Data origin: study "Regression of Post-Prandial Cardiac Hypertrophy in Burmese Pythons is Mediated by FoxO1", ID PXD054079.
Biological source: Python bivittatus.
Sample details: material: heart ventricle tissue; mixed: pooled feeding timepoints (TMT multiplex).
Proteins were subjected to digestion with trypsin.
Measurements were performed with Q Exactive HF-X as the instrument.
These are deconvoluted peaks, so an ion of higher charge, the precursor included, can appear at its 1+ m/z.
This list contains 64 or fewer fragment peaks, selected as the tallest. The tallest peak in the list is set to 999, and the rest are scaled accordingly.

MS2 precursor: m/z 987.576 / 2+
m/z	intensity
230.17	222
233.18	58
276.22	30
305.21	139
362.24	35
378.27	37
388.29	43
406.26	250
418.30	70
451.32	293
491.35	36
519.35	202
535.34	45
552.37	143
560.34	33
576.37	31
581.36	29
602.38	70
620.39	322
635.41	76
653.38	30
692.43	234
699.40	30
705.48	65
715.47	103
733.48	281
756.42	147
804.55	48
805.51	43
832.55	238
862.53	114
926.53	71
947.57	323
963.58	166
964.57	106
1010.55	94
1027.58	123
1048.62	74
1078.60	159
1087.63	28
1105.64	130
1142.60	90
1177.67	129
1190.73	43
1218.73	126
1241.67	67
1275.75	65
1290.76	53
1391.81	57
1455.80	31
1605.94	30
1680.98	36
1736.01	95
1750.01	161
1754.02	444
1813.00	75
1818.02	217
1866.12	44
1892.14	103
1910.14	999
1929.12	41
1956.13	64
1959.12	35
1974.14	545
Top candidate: (tmtpro)-TLTIVDTGIGM(ox)TK(tmtpro), 80%; or (tmtpro)-TLTLVDTGIGM(ox)TK(tmtpro), 15%
These differ only by I and L, which have the same mass.
Fragment annotation (best match):
451.32  y(1) +K(tmtpro)
552.37  y(2) +T
699.40  y(3) +M(ox)
756.42  y(4) +G
926.53  y(6) +GI
1027.58  y(7) +T
1142.60  y(8) +D
1241.67  y(9) +V
1455.80  y(11) +TI
406.26  b(1) +(tmtpro)-T
519.35  b(2) +L
620.39  b(3) +T
733.48  b(4) +I
832.55  b(5) +V
947.57  b(6) +D
1048.62  b(7) +T
1105.64  b(8) +G
1218.73  b(9) +I
1275.75  b(10) +G
535.34  y(2)-NH3
635.41  y(3)-CH4SO
692.43  y(4)-CH4SO
805.51  y(5)-CH4SO
862.53  y(6)-CH4SO
963.58  y(7)-CH4SO
1010.55  y(7)-NH3
1078.60  y(8)-CH4SO
1177.67  y(9)-CH4SO
1290.76  y(10)-CH4SO
1391.81  y(11)-CH4SO
602.38  b(3)-H2O
715.47  b(4)-H2O
1087.63  b(8)-H2O
378.27  a(1)
491.35  a(2)
705.48  a(4)
804.55  a(5)
1190.73  a(9)
1974.14  precursor
305.21  whole tag